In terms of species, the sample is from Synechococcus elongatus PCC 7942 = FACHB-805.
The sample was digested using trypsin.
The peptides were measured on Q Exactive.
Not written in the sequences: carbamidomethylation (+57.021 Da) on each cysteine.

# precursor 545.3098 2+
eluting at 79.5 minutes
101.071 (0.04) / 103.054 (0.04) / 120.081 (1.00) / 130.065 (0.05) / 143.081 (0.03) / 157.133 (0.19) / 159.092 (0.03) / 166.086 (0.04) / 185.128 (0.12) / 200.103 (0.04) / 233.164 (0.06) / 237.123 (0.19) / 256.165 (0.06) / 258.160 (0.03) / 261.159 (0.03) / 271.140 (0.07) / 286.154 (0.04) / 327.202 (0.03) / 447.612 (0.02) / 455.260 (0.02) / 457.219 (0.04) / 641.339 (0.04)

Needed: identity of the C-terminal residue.
A, that is, alanine.

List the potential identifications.
AIAAQWVLFA
Match probability: 0.99

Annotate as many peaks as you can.
y2 237.12, b2 185.13, b3 256.17, b4 327.20, b5 455.26, b6 641.34, a2 157.13, internal-AA 143.08, internal-AQ 200.10, internal-LF-28 233.16, internal-WV-28 258.16, internal-LF 261.16, internal-AAQ 271.14, internal-WV 286.15, internal-AAQW 457.22, immonium Q 101.07, immonium F 120.08, immonium W 159.09

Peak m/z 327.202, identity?
The identity of the m/z 327.202 peak is b4: the first 4 residues (AIAA), charge 1+.

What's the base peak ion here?
The annotation at m/z 120.081 is immonium F, which stands for the immonium ion of phenylalanine.

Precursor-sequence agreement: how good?
The theoretical value, m/z 545.3082, yields a relative error of +2.9 ppm.

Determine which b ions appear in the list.
b2, b3, b4, b5 and b6.